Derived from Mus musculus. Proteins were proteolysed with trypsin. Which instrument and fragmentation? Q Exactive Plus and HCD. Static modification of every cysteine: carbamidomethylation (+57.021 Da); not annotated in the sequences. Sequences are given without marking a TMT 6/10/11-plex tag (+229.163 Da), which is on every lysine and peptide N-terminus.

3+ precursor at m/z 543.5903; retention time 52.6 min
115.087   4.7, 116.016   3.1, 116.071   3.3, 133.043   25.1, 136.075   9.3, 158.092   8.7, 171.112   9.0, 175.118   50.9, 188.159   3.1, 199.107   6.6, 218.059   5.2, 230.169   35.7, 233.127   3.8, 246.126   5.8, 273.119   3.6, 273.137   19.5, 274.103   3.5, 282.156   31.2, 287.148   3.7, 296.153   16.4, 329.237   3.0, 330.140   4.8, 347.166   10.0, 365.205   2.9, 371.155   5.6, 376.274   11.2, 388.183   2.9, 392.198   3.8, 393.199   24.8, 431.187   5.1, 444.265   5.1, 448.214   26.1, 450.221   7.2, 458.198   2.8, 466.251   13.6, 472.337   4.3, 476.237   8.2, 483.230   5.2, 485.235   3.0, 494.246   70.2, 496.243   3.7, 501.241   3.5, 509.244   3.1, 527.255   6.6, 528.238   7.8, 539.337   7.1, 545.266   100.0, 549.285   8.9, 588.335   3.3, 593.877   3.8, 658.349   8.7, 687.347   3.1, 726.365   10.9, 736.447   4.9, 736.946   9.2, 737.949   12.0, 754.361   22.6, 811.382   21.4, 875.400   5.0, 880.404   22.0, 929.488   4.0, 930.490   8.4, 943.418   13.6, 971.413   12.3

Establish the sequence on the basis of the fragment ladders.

The 3+ precursor at m/z 543.5903 corresponds to a neutral mass of 1627.749 Da.

Take water plus a proton (19.018) as the start and read the y series from the C-terminus:
y1 175.118: +156.100 = R
y3 347.166: +172.048 = a gap that fits D + G (order open)
y4 448.214: +101.048 = T
y5 545.266: +97.052 = P
y6 658.349: +113.083 = L/I
y8 875.400: +217.051 = a gap that fits C(+57.02) + G (order open)
The whole peptide (MH+) lies 753.36 above the last y ion, matching a stretch that the mass alone does not identify

b series, reading in from the N-terminus, initial value a proton (1.007):
b1 393.199: +392.192 = M(+31.99) with the terminal +229.16
b2 494.246: +101.047 = T
b4 754.361: +260.115 = a gap that fits L/I + M(+15.99), or P + Y (order open)
b5 811.382: +57.021 = G
b6 971.413: +160.031 = C(+57.02)

Combined: M[Dioxidation]T[260.115]GCLPT[172.048]R. These steps give only the mass of each gap. L is written for L/I.

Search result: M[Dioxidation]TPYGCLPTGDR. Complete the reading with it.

Gap 260.115 -> PY (260.116)
Gap 172.048 -> GD (172.048)
The peptide's calculated mass is 1627.754 Da.

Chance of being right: 90%
Annotation: imm C(cam) = 133.043 | imm Y = 136.075 | y1-NH3 = 158.092 | int TP-CO = 171.112 | y1 = 175.118 | int TP = 199.107 | int GC = 218.059 | tag ion = 230.169 | y2-NH3 = 273.119 | y5(2+) = 273.137 | int TGD = 274.103 | y3-NH3 = 330.140 | y3 = 347.166 | a1 = 365.205 | int PTGD = 371.155 | b1 = 393.199 | y4-NH3 = 431.187 | y4 = 448.214 | a2 = 466.251 | b2-H2O = 476.237 | b2 = 494.246 | y5-H2O = 527.255 | y5-NH3 = 528.238 | y5 = 545.266 | y6 = 658.349 | a4 = 726.365 | b4 = 754.361 | b5 = 811.382 | y8 = 875.400 | a6 = 943.418 | b6 = 971.413